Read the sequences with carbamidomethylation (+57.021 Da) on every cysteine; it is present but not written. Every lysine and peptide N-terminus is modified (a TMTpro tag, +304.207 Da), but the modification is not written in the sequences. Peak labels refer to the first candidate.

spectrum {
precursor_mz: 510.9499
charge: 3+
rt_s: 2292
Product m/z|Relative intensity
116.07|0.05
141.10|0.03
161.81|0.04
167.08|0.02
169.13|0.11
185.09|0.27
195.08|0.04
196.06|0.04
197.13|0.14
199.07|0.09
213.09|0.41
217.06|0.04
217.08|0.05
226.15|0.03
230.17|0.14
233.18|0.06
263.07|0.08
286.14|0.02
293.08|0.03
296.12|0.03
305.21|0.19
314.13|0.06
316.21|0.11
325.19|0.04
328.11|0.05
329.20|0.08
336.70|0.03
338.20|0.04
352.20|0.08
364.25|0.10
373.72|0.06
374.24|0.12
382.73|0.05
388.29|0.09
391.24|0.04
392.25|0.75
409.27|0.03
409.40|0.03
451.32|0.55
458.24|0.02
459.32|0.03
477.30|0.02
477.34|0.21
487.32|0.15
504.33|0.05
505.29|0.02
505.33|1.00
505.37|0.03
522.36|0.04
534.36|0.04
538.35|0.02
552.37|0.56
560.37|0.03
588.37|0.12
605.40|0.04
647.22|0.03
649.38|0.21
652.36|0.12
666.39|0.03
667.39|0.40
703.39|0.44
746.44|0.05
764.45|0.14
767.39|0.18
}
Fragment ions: internal-DP-CO = 185.09; internal-DT-H2O = 199.07; internal-DP = 213.09; internal-DT = 217.08; internal-M[+15.9949]D = 263.07; internal-PDT-H2O = 296.12; whole tag = 305.21; internal-PDT = 314.13; y3-H2O++ = 325.19; internal-DPD = 328.11; a1 = 364.25; y4-H2O++ = 373.72; y4++ = 382.73; b1 = 392.25; y1 = 451.32; a2 = 477.34; b2-H2O = 487.32; b2 = 505.33; y2-H2O = 534.36; y2 = 552.37; b3-CH4SO = 588.37; y3-H2O = 649.38; b3 = 652.36; y3 = 667.39; b4-CH4SO = 703.39; y4-H2O = 746.44; y4 = 764.45; b4 = 767.39
Sequence: SLM[+15.9949]DPDTK
Estimated probability: 99%
Other possibilities: none
Mods: oxidation on M3; Calculated mass: 1529.8256 Da; Precursor mass error: +1.5 ppm; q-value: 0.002; Protein: Actin-related protein 2/3 complex subunit 3 (ARPC3, O15145); Taxon: Homo sapiens; Precursor neutral mass: 1529.828 Da; Stretches of unproven order: none

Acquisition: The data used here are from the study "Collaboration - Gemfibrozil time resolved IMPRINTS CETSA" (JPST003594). The sample is from Homo sapiens. Experimental condition: strain: PC3; fraction: 7. Protein cleavage by trypsin. Instrument and fragmentation method: Q Exactive, HCD.